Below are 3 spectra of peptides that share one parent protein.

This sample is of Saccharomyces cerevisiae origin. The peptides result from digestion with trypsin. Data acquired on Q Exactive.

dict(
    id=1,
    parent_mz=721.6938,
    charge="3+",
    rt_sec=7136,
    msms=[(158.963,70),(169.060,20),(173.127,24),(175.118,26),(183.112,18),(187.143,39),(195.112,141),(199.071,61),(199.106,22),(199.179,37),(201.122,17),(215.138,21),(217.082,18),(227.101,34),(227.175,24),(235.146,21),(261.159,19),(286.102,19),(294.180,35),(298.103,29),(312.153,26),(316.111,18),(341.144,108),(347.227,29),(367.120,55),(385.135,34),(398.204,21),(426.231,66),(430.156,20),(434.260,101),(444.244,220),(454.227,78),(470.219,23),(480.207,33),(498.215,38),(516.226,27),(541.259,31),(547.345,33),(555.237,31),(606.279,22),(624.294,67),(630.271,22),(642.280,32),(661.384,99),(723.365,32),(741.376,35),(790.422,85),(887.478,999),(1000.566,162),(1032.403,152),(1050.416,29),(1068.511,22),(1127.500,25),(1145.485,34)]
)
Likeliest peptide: EGESLGSSSESLLPENISTVK (99%)
Annotated peaks:
347.227 y3
434.260 y4
547.345 y5
661.384 y6
790.422 y7
887.478 y8
444.244 y8++
1000.566 y9
316.111 b3
516.226 b5
1050.416 b11
169.060 b2-H2O
298.103 b3-H2O
385.135 b4-H2O
498.215 b5-H2O
555.237 b6-H2O
1032.403 b11-H2O
1145.485 b12-H2O
173.127 SL-CO internal
183.112 SL-H2O internal
199.071 ES-H2O internal
199.106 PE-CO internal
199.179 LL-CO internal
201.122 SL internal
217.082 ES internal
227.101 PE internal
227.175 LL internal
341.144 PEN internal
454.227 LPEN internal
541.259 PENIS internal

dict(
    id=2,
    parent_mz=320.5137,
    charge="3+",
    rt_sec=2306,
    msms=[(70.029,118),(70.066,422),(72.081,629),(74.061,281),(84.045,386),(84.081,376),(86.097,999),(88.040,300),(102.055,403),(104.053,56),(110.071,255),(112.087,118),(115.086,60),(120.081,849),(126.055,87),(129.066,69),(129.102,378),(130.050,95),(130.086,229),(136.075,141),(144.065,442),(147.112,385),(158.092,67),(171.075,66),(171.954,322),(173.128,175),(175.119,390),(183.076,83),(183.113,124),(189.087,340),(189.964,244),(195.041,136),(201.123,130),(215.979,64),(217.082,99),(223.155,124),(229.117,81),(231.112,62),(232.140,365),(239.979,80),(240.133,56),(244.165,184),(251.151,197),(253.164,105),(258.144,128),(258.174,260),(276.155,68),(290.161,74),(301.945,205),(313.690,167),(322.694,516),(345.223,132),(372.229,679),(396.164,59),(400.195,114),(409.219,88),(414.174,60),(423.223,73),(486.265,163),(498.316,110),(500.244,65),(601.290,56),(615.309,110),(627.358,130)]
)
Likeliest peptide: DTVEALRR (95%)
Annotated peaks:
175.119 y1
258.174 y4++
322.694 y5++
372.229 y6++
217.082 b2
158.092 y1-NH3
498.316 y4-NH3
627.358 y5-NH3
313.690 y5-H2O++
88.040 a1
189.087 a2
72.081 immonium V
74.061 immonium T
84.045 immonium E-H2O
86.097 immonium L/I
102.055 immonium E
112.087 immonium R-NH3

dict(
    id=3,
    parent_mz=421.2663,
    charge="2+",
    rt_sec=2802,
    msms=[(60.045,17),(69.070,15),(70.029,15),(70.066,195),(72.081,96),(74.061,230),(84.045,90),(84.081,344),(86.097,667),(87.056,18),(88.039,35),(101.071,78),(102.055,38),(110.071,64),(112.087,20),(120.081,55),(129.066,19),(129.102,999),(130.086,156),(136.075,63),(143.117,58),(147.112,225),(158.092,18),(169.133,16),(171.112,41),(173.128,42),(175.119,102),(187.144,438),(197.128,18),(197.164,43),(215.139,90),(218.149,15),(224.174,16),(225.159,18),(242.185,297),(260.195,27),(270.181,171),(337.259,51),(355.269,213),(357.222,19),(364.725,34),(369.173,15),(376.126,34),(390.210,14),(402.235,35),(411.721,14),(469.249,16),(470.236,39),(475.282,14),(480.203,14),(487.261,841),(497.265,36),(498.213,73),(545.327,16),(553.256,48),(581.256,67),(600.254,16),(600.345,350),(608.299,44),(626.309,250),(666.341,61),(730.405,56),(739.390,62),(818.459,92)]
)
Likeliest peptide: LKIPTNR (99%)
Annotated peaks:
175.119 y1
390.210 y3
487.261 y4
600.345 y5
364.725 y6++
242.185 b2
355.269 b3
158.092 y1-NH3
469.249 y4-H2O
470.236 y4-NH3
224.174 b2-H2O
225.159 b2-NH3
337.259 b3-H2O
218.149 b4-NH3++
70.066 immonium P
74.061 immonium T
84.081 immonium K-NH3
86.097 immonium L/I
87.056 immonium N
112.087 immonium R-NH3

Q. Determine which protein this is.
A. Uncharacterized protein YMR160W (YMR160W, Q03823).

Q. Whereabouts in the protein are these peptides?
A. LKIPTNR (541-547), EGESLGSSSESLLPENISTVK (625-645), DTVEALRR (765-772).

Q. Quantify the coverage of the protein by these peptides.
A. Sequence coverage is 4% (36 of 816 residues).